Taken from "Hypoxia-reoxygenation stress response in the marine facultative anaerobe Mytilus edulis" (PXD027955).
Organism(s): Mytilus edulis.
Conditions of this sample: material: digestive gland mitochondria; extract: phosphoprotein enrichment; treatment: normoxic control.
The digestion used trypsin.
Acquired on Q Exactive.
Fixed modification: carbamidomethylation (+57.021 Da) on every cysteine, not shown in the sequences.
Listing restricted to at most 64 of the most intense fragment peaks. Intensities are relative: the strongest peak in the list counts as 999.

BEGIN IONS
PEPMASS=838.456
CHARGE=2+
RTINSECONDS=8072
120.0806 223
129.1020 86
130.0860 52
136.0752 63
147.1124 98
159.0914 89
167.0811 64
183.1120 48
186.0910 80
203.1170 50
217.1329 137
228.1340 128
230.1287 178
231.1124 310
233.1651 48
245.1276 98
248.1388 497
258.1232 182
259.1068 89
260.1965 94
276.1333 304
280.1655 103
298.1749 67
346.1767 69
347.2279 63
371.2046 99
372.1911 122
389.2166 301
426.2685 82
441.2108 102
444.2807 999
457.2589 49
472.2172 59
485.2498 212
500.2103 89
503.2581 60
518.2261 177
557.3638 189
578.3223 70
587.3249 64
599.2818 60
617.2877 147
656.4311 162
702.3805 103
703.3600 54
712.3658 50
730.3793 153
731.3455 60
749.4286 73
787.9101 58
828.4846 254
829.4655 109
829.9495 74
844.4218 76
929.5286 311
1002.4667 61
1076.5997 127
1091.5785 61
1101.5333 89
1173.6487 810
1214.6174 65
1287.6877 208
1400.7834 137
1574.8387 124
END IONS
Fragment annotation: 120.0806 is immonium F | 129.1020 is y1-H2O | 130.0860 is y1-NH3 | 147.1124 is y1 | 217.1329 is internal PF-CO | 228.1340 is internal LN | 245.1276 is internal PF | 248.1388 is a2 | 258.1232 is b2-H2O | 259.1068 is b2-NH3 | 260.1965 is y2 | 276.1333 is b2 | 280.1655 is internal LPS-H2O | 298.1749 is internal LPS | 346.1767 is internal PFT | 347.2279 is y3 | 371.2046 is b3-H2O | 372.1911 is b3-NH3 | 389.2166 is b3 | 426.2685 is y4-H2O | 444.2807 is y4 | 485.2498 is b4-H2O | 503.2581 is b4 | 518.2261 is internal PFTGD | 557.3638 is y5 | 578.3223 is y11-H2O++ | 587.3249 is y11++ | 617.2877 is internal PFTGDV | 656.4311 is y6 | 828.4846 is y8 | 829.9495 is precursor-NH3++ | 929.5286 is y9 | 1002.4667 is b9-H2O | 1076.5997 is y10 | 1101.5333 is b10-H2O | 1173.6487 is y11 | 1214.6174 is b11-H2O | 1287.6877 is y12 | 1400.7834 is y13
ID: QFLNPFTGDVLPSLK
Confidence: 99%
Modified residues: none
Calculated mass: 1674.8981 Da
Matched intensity: 76%
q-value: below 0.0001
Taxon: Mytilus edulis
Residues whose order the peaks leave open: Q1-F2, G8-D9